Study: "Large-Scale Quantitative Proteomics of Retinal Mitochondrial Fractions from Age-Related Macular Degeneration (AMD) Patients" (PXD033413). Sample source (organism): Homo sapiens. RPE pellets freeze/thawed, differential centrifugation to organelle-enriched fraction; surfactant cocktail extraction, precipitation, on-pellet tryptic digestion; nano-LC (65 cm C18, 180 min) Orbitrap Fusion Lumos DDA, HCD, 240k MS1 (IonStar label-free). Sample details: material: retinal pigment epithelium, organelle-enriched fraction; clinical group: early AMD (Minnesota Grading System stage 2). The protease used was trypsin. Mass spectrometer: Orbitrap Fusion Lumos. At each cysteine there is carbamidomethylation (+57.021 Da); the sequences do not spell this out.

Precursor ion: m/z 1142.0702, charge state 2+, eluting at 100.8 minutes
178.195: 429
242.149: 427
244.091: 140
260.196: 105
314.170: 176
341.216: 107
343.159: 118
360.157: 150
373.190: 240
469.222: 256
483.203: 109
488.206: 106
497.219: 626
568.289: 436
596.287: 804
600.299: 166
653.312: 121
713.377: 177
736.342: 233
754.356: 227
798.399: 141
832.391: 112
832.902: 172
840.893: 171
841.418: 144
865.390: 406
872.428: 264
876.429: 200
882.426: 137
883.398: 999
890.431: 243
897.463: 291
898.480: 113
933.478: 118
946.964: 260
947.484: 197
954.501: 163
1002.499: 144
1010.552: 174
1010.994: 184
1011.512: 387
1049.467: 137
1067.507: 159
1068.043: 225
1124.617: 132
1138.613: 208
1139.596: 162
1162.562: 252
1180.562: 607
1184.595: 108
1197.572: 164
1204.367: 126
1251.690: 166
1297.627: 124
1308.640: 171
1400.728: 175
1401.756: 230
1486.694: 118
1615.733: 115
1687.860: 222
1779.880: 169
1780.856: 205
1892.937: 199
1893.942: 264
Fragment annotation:
242.149 → IQ internal
244.091 → DQ internal
341.216 → QVI internal
343.159 → DQV internal
360.157 → b3
373.190 → y3-H2O
469.222 → a4
483.203 → MDHV internal
497.219 → b4
568.289 → a5
596.287 → b5
653.312 → b6
736.342 → b7-H2O
754.356 → b7
832.391 → b15-NH3++
840.893 → b15++
865.390 → b8-H2O
883.398 → b8
890.431 → b16++
946.964 → b17++
1002.499 → b18-NH3++
1010.994 → b18++
1011.512 → y18-NH3++
1049.467 → b10-H2O
1162.562 → b11-H2O
1180.562 → b11
1308.640 → b12
1400.728 → y12
1687.860 → y15
1779.880 → b16
1892.937 → b17
1893.942 → b17 iso1
Call: LMDHVGTEPSIKEDQVIQLM
Certainty: confident, 99%
Modified residues: none
Monoisotopic mass: 2282.1287 Da
Precursor error: -1.2 ppm
Protein: Dolichyl-diphosphooligosaccharide--protein glycosyltransferase subunit 2 (RPN2, P04844)
Position in protein: 218-237
Species: Homo sapiens
Measured neutral mass: 2282.126 Da